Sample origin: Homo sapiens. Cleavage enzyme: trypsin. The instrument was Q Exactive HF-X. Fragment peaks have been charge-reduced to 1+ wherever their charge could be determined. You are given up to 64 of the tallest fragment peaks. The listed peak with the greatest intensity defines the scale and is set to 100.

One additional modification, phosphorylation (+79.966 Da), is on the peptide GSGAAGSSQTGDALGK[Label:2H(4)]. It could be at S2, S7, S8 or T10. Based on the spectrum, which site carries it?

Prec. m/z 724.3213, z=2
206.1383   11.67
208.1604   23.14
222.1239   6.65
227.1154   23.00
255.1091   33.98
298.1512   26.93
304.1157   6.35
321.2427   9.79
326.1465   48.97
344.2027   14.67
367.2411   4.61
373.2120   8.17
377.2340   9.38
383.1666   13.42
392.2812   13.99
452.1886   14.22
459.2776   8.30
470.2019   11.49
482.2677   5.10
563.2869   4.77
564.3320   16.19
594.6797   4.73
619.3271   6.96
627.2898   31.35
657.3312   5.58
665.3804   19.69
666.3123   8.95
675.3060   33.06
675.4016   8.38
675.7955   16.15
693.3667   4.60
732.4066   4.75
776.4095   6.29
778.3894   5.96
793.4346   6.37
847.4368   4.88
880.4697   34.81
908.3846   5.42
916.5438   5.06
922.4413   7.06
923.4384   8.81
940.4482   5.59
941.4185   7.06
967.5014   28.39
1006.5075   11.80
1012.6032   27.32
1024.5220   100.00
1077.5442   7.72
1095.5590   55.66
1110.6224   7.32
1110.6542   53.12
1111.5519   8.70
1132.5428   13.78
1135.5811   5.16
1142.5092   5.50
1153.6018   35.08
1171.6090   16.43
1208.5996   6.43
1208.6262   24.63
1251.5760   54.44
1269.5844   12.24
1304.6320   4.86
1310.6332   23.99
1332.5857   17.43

Looking at y10 at 967.5014, y11 at 1024.5220 and y12 at 1095.5590, the match is with S2, not with S7. ion(s): y9 at 880.4697, y11 at 1024.5220 and y12 at 1095.5590 | fits: S2 | does not fit: S8. S2 accounts for y9 at 880.4697, y11 at 1024.5220 and y12 at 1095.5590, which T10 cannot do. Modified at S2: GS[Phospho]GAAGSSQTGDALGK[Label:2H(4)].

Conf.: near certain, 99%
Assignments:
y11: 1024.5220
y12: 1095.5590
b5-H3PO4: 326.1465
y9: 880.4697
b4-H3PO4: 255.1091
y10: 967.5014
y2: 208.1604
y7: 665.3804
y6: 564.3320
y4: 392.2812
b6-H3PO4: 383.1666
y11-H2O: 1006.5075
b7-H3PO4: 470.2019
y3: 321.2427
y12-H2O: 1077.5442
y8: 793.4346
y8-NH3: 776.4095
b14-H3PO4: 1142.5092